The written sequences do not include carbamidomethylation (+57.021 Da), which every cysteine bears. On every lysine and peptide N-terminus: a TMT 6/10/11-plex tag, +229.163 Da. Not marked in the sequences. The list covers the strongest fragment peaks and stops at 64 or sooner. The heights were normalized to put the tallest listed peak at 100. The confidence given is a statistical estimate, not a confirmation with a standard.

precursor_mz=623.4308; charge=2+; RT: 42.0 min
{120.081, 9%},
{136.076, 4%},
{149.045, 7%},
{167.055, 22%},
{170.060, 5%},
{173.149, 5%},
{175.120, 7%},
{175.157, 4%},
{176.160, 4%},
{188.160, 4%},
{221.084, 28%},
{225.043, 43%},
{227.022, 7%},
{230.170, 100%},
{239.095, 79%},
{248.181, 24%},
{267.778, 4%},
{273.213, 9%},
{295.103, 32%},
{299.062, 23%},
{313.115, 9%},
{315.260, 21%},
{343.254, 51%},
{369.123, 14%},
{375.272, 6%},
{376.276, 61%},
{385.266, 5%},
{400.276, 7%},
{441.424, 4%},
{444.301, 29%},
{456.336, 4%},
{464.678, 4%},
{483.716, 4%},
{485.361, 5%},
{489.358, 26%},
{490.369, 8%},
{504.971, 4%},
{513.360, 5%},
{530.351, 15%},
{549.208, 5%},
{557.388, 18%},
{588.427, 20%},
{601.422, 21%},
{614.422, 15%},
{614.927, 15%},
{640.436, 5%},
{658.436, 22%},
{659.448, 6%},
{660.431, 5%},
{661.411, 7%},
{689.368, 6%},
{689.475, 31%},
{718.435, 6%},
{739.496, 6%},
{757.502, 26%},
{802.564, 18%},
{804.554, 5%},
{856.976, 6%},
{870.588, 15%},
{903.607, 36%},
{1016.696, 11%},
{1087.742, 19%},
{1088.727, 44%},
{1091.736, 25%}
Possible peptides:
  LTLTVIK: very strong
Bond coverage: 6 of 6
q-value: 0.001
Protein: Synaptotagmin-6 (Syt6, Q9R0N8)
Position in protein: 379-385
Taxon: Mus musculus
Observed mass: 1244.847 Da
Order not shown by the fragments: none
Labelled peaks: whole tag 230.170, a1 315.260, b1 343.254, y1 376.276, b2 444.301, y2 489.358, b3 557.388, y3 588.427, precursor-H2O(2+) 614.422, precursor-H2O(2+) M+1 614.927, b4 658.436, y4 689.475, b5-H2O 739.496, b5 757.502, y5 802.564, b6 870.588, y6 903.607

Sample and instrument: Sample source (organism): Mus musculus. Sample details: material: brain; tmt mix: wobbler and wild type; fraction: 12. Protease used: trypsin. What were the spectra measured on? Q Exactive.